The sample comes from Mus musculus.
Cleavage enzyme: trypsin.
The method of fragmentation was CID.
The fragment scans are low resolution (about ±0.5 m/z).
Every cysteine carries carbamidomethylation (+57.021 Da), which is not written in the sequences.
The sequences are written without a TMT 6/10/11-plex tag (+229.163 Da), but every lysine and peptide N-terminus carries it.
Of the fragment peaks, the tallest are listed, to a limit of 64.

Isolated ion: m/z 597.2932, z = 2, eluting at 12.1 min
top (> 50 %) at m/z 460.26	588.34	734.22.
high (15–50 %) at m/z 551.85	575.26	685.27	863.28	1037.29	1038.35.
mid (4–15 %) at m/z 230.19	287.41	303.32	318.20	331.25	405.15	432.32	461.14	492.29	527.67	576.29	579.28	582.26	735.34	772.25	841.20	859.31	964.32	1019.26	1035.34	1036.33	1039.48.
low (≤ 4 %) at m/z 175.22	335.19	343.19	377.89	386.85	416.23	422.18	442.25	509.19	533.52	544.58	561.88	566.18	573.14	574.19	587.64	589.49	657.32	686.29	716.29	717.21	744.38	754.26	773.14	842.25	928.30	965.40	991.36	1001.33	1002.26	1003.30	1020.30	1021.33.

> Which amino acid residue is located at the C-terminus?
It is arginine (R).

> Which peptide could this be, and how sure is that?
TEPQSSCR [99%]

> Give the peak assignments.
{"331.25": "b1", "335.19": "y2", "405.15": "y3-NH3", "422.18": "y3", "432.32": "y7++ or a2", "442.25": "b2-H2O", "460.26": "b2", "461.14": "b2 isotope", "509.19": "y4", "588.34": "precursor-H2O++", "657.32": "a4", "685.27": "b4", "686.29": "b4 isotope", "716.29": "y6-H2O", "717.21": "y6-NH3", "734.22": "y6", "735.34": "y6 isotope", "754.26": "b5-H2O", "772.25": "b5", "773.14": "b5 isotope", "859.31": "b6", "863.28": "y7", "991.36": "a7", "1001.33": "b7-H2O", "1019.26": "b7", "1020.30": "b7 isotope"}